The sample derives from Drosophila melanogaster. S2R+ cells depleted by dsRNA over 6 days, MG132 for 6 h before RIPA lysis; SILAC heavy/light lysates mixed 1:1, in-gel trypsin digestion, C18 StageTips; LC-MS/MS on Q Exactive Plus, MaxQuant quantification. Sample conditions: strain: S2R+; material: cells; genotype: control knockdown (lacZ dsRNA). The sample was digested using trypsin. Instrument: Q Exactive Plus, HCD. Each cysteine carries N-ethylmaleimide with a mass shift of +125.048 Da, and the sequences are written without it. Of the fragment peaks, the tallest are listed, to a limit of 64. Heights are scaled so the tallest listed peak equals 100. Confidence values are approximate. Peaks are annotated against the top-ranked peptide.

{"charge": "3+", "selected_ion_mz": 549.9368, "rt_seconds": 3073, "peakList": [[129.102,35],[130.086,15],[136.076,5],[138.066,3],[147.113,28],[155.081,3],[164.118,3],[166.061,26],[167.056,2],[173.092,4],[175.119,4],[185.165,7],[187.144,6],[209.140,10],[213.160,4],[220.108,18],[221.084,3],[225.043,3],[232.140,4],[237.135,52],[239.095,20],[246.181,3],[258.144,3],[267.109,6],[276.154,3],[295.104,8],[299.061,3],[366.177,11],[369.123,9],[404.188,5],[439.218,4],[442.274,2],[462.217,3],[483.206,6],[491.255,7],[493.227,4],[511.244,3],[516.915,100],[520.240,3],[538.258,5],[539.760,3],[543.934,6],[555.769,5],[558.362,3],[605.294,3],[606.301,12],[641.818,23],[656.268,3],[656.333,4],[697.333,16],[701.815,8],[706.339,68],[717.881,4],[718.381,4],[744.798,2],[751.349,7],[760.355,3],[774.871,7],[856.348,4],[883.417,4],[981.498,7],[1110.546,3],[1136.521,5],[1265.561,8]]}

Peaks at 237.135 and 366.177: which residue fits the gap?
The gap is 129.042, which matches glutamate (E), residue mass 129.043.

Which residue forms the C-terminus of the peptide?
Lysine (K).

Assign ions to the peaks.
| m/z | ion |
|---|---|
| 129.102 | y1-H2O+ |
| 130.086 | y1-NH3+ |
| 136.076 | Imm-Y |
| 147.113 | y1+ |
| 155.081 | internal AT-H2O |
| 173.092 | internal AT |
| 209.140 | a2+ |
| 237.135 | b2+ |
| 258.144 | y2-H2O+ |
| 267.109 | internal HE |
| 276.154 | y2+ |
| 366.177 | b3+ |
| 439.218 | y3+ |
| 491.255 | y8++ |
| 516.915 | y13+++ |
| 538.258 | b5+ |
| 543.934 | p-H2O+++ |
| 555.769 | y9++ |
| 605.294 | b11++ |
| 606.301 | y10++ |
| 641.818 | y11++ |
| 697.333 | y12-H2O++ |
| 706.339 | y12++ |
| 751.349 | b13++ |
| 774.871 | y13++ |
| 981.498 | y8+ |
| 1110.546 | y9+ |

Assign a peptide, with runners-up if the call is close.
VHEATEGSIREYEK, 0.99